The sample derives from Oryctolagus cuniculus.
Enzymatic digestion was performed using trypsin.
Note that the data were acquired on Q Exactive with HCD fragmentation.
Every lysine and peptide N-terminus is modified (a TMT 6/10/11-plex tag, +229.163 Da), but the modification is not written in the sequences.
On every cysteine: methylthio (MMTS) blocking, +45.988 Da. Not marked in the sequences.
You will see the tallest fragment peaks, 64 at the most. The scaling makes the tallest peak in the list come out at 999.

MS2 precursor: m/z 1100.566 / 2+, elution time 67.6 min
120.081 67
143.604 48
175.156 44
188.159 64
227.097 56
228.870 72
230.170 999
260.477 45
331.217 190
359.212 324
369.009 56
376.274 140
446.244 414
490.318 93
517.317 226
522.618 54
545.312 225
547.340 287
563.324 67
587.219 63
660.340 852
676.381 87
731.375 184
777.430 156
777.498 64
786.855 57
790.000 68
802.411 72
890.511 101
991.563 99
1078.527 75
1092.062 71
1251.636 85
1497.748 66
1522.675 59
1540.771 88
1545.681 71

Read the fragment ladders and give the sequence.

The precursor m/z of 1100.566 at charge 2+ translates to a neutral mass of 2199.117 Da.

y ions, from the C-terminus, starting at water plus a proton (19.018):
y1 376.274: +357.256 = K(+229.16)
y2 490.318: +114.044 = N
y3 547.340: +57.022 = G
y4 676.381: +129.041 = E
y5 777.430: +101.049 = T
y6 890.511: +113.081 = L/I
y7 991.563: +101.052 = T
y9 1251.636: +260.073 = a gap consistent with E + M
y ion 1540.771: +289.135 = an open gap
Gap from the last y ion to MH+: 659.35 = an open gap

Here is the b series, read from the N-terminus and starting from a proton (1.007):
b1 359.212: +358.205 = E with the terminal +229.16
b2 446.244: +87.032 = S
b3 545.312: +99.068 = V
b4 660.340: +115.028 = perhaps D
b5 731.375: +71.035 = A
b6 802.411: +71.036 = A
b8 1078.527: +276.116 = a gap consistent with E + F

Joining the ladders at b 802.411 and y 1251.636: 147.09 = F
Joining the ladders at b 1078.527 and y 1251.636: 129.03 = E
Joining the ladders at b 1078.527 and y 991.563: 131.04 = M

What the steps support is ESV<gap 115.028>AAFEMTLTEGNK; they leave the rest open. L = Leu or Ile.

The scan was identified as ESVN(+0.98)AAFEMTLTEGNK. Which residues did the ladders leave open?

Gap 115.028 -> N(+0.98) (115.027)
Its calculated mass is 2199.113 Da, and the precursor gives 2199.117.

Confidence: secure
Fragment annotation: 376.274 -> y1; 490.318 -> y2; 547.340 -> y3; 676.381 -> y4; 777.430 -> y5; 890.511 -> y6; 991.563 -> y7; 1251.636 -> y9; 1540.771 -> y12; 359.212 -> b1; 446.244 -> b2; 545.312 -> b3; 660.340 -> b4; 731.375 -> b5; 802.411 -> b6; 1078.527 -> b8; 331.217 -> a1; 517.317 -> a3; 120.081 -> imm(F); 230.170 -> whole tag